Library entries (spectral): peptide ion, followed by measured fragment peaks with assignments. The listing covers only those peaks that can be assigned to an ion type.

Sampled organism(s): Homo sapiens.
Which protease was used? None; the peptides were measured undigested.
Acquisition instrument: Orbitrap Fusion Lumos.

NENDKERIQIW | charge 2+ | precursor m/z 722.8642
205.096 / 38 y1
216.097 / 21 a2
244.092 / 43 b2
318.180 / 31 y2
555.759 / 24 b9-NH3++
612.300 / 19 b10-NH3++
715.424 / 28 y5
844.469 / 26 y6
972.558 / 46 y7
999.485 / 31 b8
1087.580 / 30 y8
1110.523 / 18 b9-NH3
1127.540 / 218 b9
1201.626 / 116 y9
1212.630 / 101 a10
1240.626 / 227 b10
1330.662 / 67 y10
1444.712 / 1000 prec
P(correct): 99%

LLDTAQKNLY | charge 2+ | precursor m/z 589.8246
136.076 / 142 Imm-Y
182.081 / 265 y1
199.180 / 795 a2
227.175 / 341 b2
295.165 / 79 y2
342.202 / 146 b3
416.177 / 73 internal DTAQ
537.303 / 188 y4
642.346 / 65 b6
648.335 / 69 y5-NH3
665.361 / 162 y5
736.401 / 171 y6
770.440 / 104 b7
820.420 / 63 y7-NH3
837.446 / 276 y7
856.493 / 117 a8
866.473 / 172 b8-H2O
867.462 / 139 b8-NH3
884.483 / 832 b8
934.462 / 112 y8-H2O
935.448 / 281 y8-NH3
952.472 / 1000 y8
969.572 / 394 a9
997.567 / 457 b9
1047.550 / 70 y9-H2O
1048.531 / 66 y9-NH3
1065.556 / 180 y9
P(correct): 99%

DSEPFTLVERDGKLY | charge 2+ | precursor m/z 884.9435
120.081 / 39 Imm-F
217.133 / 32 internal PF-CO
245.128 / 25 internal PF
295.165 / 63 y2
314.097 / 51 b3-H2O
328.165 / 24 internal PFT-H2O
346.175 / 33 internal PFT
710.882 / 38 y12-NH3++
751.407 / 41 y6
880.449 / 84 y7
979.518 / 143 y8
1092.603 / 111 y9
1157.538 / 41 b10-NH3
1193.651 / 157 y10
1289.593 / 33 b11
1340.718 / 45 y11
1437.772 / 779 y12
1456.695 / 55 b13-H2O
1474.719 / 155 b13
1548.806 / 28 y13-H2O
1559.811 / 42 a14
1566.819 / 34 y13
1569.784 / 89 b14-H2O
1587.796 / 299 b14
1653.848 / 68 y14
1768.870 / 1000 prec
P(correct): 99%